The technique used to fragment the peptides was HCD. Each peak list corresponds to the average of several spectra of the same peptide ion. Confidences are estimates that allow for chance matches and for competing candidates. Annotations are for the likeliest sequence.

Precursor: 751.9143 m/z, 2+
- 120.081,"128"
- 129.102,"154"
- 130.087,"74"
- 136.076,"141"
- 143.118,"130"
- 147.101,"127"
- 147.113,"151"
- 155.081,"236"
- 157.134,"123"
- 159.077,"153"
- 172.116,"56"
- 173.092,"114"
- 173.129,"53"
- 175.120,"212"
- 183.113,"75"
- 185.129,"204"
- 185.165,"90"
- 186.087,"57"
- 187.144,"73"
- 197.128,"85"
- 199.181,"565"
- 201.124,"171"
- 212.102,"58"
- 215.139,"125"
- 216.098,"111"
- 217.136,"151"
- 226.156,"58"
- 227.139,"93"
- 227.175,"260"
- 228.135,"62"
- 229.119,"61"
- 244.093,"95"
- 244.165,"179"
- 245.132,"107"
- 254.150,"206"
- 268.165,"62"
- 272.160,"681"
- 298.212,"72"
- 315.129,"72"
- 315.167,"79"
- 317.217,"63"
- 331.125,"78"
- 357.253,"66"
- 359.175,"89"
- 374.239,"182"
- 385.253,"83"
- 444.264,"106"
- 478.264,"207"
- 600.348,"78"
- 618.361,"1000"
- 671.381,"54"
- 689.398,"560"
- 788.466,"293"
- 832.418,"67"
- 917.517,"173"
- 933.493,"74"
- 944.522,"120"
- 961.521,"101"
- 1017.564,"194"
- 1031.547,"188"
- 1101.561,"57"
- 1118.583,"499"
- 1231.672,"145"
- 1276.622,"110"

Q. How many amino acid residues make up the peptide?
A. The peptide is 15 residues long.

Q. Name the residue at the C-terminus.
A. K (lysine).

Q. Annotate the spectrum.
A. 147.113 y1 +K; 317.217 y3 +GI; 374.239 y4 +G; 618.361 y6 +PF; 689.398 y7 +A; 788.466 y8 +V; 917.517 y9 +E; 1031.547 y10 +N; 1118.583 y11 +S; 1231.672 y12 +I; 159.077 b2 +TG; 272.160 b3 +I; 129.102 y1-18; 130.087 y1-17; 1101.561 y11-17; 254.150 b3-18; 244.165 a3; 173.129 IS-28 internal; 183.113 IS-18 internal; 199.181 II-28 internal; 201.124 IS internal; 216.098 NE-28 internal; 217.136 PF-28 internal; 227.175 II internal; 228.135 GGI internal; 229.119 EV internal; 244.093 NE internal; 245.132 PF internal; 268.165 VAP internal; 315.167 ISN internal; 331.125 SNE internal; 359.175 PFGG internal; 120.081 imm. F

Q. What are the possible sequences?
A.
  TGIISNEVAPFGGIK, 99%

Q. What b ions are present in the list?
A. b2 and b3.

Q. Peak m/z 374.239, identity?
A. Identity of m/z 374.239: y4 - the last 4 residues (GGIK), charge 1+.

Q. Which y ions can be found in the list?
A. y1, y3, y4, y6, y7, y8, y9, y10, y11 and y12.